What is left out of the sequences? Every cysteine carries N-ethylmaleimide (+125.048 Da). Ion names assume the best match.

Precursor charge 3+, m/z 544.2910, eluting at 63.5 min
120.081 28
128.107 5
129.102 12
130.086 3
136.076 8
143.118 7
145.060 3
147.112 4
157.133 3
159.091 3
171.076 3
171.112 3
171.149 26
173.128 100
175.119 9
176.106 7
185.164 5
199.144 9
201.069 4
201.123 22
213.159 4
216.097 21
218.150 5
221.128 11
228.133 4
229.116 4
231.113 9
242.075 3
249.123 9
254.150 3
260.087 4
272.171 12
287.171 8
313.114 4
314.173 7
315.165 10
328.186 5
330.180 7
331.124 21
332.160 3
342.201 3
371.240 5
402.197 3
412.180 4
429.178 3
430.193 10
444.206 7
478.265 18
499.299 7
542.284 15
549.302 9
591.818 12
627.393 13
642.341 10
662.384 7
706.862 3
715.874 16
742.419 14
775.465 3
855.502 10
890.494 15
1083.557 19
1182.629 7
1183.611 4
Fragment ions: 175.119 y1 | 272.171 y2 | 371.240 y3 | 499.299 y4 | 627.393 y5 | 742.419 y6 | 855.502 y7 | 1083.557 y8 | 542.284 y8^2 | 1182.629 y9 | 591.818 y9^2 | 642.341 y10^2 | 715.874 y11^2 | 201.123 b2 | 330.180 b3-18 | 173.128 a2 | 221.128 int FT-28 | 228.133 int QV | 229.116 int LD | 231.113 int FT-18 | 249.123 int FT | 429.178 int TVC | 120.081 F immonium
Suggested sequence: SIFTVCLDKQVPR (99%)
Chemical formula: C73H119N19O21S | Calculated monoisotopic mass: 1629.8549 Da | Precursor mass error: -2.3 ppm | Intensity explained: 55% | Bond coverage: 11 of 12 | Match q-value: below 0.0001 | Protein match: Carnitine O-acetyltransferase (Crat, Q704S8) | Taxon: Rattus norvegicus | Measured neutral mass: 1629.851 Da
Likely co-fragmented peptide: VVDLLAPYAK, 2+, precursor 544.82. Ions: 147.112 y1 | 199.144 b2 | 218.150 y2 | 314.173 b3 | 478.265 y4 | 549.302 y5 | 662.384 y6 | 775.465 y7 | 890.494 y8

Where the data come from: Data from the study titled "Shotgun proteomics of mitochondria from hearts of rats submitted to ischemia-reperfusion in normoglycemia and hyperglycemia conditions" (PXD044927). The origin of the sample is Rattus norvegicus. Conditions of this sample: material: cardiac mitochondria; treatment: ex vivo ischemia-reperfusion; medium: hyperglycemic Krebs-Henseleit buffer. The proteins were cleaved with trypsin. What were the spectra measured on? Q Exactive HF.